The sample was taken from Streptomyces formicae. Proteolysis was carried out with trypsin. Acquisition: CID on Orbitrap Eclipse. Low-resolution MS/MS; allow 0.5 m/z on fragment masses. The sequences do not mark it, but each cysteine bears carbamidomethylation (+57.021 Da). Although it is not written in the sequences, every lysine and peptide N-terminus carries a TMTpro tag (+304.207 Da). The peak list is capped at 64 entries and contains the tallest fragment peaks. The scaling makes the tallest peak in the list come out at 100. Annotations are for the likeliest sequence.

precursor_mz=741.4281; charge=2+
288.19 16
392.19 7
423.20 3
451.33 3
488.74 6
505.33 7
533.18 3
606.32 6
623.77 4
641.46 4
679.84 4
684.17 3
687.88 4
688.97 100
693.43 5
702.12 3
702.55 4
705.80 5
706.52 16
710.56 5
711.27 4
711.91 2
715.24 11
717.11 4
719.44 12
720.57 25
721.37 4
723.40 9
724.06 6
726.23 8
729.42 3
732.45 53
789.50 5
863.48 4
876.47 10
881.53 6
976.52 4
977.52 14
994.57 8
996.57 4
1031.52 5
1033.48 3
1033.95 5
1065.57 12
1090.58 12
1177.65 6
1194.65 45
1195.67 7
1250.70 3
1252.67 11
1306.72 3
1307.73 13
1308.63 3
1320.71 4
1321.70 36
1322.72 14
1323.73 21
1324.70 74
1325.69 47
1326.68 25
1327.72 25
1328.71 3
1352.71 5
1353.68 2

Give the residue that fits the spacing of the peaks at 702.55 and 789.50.
It works out to 86.95, which fits serine (S) (residue mass 87.03).

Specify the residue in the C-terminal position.
The residue is arginine (R).

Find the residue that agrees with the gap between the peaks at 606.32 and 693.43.
The observed gap, 87.11, agrees with the residue mass of serine (S), 87.03.

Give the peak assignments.
m/z 288.19: y2
m/z 392.19: b1
m/z 505.33: b2
m/z 606.32: b3
m/z 693.43: b4
m/z 702.55: y6
m/z 732.45: precursor-H2O²⁺
m/z 789.50: y7
m/z 863.48: b6-H2O
m/z 876.47: y8
m/z 881.53: b6
m/z 976.52: b7-H2O
m/z 977.52: y9
m/z 994.57: b7
m/z 1065.57: b8
m/z 1090.58: y10
m/z 1194.65: b9
m/z 1195.67: b9 iso1
m/z 1307.73: b10
m/z 1308.63: b10 iso1

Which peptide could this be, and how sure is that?
SLTSSTLAELR (0.99)

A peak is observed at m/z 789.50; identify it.
The signal at m/z 789.50 corresponds to y7, namely the last 7 residues (STLAELR), charge 1+.

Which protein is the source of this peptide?
Methyl-accepting chemotaxis protein (KY5_7276c, A0A291QLE2), residues 4 to 14.